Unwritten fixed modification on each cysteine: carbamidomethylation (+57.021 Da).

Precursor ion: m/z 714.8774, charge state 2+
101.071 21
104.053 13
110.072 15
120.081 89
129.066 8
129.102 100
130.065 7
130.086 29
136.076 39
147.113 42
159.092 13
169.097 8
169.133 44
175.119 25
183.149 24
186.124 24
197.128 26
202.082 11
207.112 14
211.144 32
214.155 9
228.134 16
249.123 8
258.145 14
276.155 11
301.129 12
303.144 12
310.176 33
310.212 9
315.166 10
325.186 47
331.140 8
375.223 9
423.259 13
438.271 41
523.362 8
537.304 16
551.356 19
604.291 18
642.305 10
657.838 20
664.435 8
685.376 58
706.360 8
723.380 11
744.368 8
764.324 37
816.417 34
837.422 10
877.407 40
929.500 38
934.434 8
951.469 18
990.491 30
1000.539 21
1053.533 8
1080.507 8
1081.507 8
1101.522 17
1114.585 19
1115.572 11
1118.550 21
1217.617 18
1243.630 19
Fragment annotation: y1 = 175.119; y5 = 685.376; y6 = 816.417; y7 = 929.500; y8 = 1000.539; y9 = 1114.585; y10 = 1243.630; b2 = 186.124; b3 = 315.166; b7 = 744.368; b2-NH3 = 169.097; parent-NH3(2+) = 706.360; immonium M = 104.053; immonium W = 159.092
Hits:
#1 GKENALMPNWLR, probability 0.95
Modifications: none | Elemental formula: C63H101N19O17S | Monoisotopic mass: 1427.7344 Da | Intensity explained: 22% | Bond coverage: 7 of 11 | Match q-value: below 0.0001 | Species: Dicentrarchus labrax | Precursor neutral mass: 1427.740 Da | Order not fixed by the main ion series: G1-K2, P8-L11
Probable co-eluting peptide: IPVQLLCGGDVEK (2+, m/z 714.38): y1 = 147.113; b2 = 211.144; y2 = 276.155; b3 = 310.212; y3 = 375.223; b4 = 438.271; b5 = 551.356; y6 = 604.291; b6 = 664.435; y7 = 764.324; y8 = 877.407; y9 = 990.491; b10 = 1053.533; y10 = 1118.550; y11 = 1217.617

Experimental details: The analysed material came from Dicentrarchus labrax. Recorded for this sample: material: liver; time: 85 days of feeding. The sample was digested using trypsin. MS/MS acquired on Q Exactive.